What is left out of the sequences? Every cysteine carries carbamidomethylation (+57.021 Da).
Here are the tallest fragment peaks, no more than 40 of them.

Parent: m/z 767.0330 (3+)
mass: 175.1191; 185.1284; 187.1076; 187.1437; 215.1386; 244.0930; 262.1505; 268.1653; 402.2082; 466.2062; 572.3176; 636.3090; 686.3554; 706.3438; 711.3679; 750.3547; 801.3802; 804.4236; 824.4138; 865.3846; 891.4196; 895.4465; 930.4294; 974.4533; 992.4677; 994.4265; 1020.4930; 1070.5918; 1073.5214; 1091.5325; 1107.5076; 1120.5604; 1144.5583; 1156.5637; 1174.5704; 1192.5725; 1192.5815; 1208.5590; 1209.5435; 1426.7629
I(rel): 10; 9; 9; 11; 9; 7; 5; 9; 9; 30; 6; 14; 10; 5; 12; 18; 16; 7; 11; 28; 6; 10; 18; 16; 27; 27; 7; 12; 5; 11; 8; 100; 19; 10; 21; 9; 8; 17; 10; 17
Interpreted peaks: 175.1191 [y1] | 187.1076 [b2] | 187.1437 [internal-TL-CO] | 215.1386 [internal-TL] | 262.1505 [y2] | 402.2082 [y4-CH4SO] | 466.2062 [y4] | 572.3176 [y6-CH4SO] | 636.3090 [y6] | 686.3554 [y7-CH4SO] | 706.3438 [b6] | 750.3547 [y7] | 801.3802 [y8-CH4SO] | 865.3846 [y8] | 891.4196 [b8] | 930.4294 [y9-CH4SO] | 974.4533 [b9-H2O] | 992.4677 [b9] | 994.4265 [y9] | 1073.5214 [b10-H2O] | 1091.5325 [b10] | 1107.5076 [y10] | 1144.5583 [y11-CH4SO] | 1174.5704 [b11-H2O] | 1192.5815 [b11] | 1208.5590 [y11]
Putative peptide: VSFDKEANTVTLEDNGIGM[Oxidation]SR - firm
Theoretical neutral mass: 2298.0798 Da
Mass error: -1.1 ppm
Source protein: Chaperone protein HtpG (htpG, Q9I3C5)
Position in protein: 70-90
Protein's organism: Pseudomonas aeruginosa
Precursor neutral mass: 2298.077 Da
Stretches of unproven order: V1-S2, F3-E6, A7-N8, G16-I17, G18-M19

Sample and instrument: Sample from Pseudomonas aeruginosa BWHPSA046. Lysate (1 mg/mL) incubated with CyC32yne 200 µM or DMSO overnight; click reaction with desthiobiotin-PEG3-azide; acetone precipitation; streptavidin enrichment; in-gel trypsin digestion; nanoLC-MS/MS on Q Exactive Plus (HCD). Proteolytic enzyme: trypsin. Data were collected on Q Exactive Plus. Fragment m/z values are singly charged equivalents where a charge could be assigned, and as recorded otherwise.